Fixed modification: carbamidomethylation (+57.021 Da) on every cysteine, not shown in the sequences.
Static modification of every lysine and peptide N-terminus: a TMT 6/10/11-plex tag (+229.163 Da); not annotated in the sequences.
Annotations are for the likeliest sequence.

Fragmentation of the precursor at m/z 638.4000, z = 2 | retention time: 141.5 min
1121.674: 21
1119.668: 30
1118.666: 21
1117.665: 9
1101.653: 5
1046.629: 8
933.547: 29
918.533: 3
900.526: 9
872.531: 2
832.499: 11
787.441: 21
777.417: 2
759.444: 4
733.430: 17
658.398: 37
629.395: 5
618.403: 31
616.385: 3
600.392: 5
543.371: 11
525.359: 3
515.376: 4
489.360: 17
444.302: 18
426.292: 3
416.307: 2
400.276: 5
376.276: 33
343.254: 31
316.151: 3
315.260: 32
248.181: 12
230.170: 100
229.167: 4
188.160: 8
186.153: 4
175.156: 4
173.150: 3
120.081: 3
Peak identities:
  230.170 intact tag
  315.260 a1+
  316.151 TVD internal
  343.254 b1+
  376.276 y1+
  416.307 a2+
  426.292 b2-H2O+
  444.302 b2+
  489.360 y2+
  515.376 a3+
  525.359 b3-H2O+
  543.371 b3+
  600.392 y3-H2O+
  618.403 y3+
  629.395 precursor-H2O++
  658.398 b4+
  733.430 y4+
  759.444 a5+
  787.441 b5+
  832.499 y5+
  872.531 a6+
  900.526 b6+
  933.547 y6+
Top candidate: ITVDELK (0.85); else LTVDELK (0.10)
Modifications: only the fixed ones | Calculated mass: 1274.7851 Da | Mass error: +0.2 ppm | Neutral mass: 1274.785 Da | Residues whose order the peaks leave open: none

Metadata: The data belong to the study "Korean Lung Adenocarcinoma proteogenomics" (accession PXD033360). The sample under study is from Homo sapiens. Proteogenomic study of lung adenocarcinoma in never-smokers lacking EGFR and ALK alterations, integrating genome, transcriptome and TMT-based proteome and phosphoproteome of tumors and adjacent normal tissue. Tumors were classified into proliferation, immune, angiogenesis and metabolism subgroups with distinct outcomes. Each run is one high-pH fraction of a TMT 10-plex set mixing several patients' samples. Conditions of this sample: material: lung tissue; clinical group: never-smoker lung adenocarcinoma without EGFR or ALK alteration; extract: tryptic peptides, high-pH reversed-phase fraction, global proteome; fraction: 21. Digest: trypsin. These are HCD spectra acquired on Q Exactive.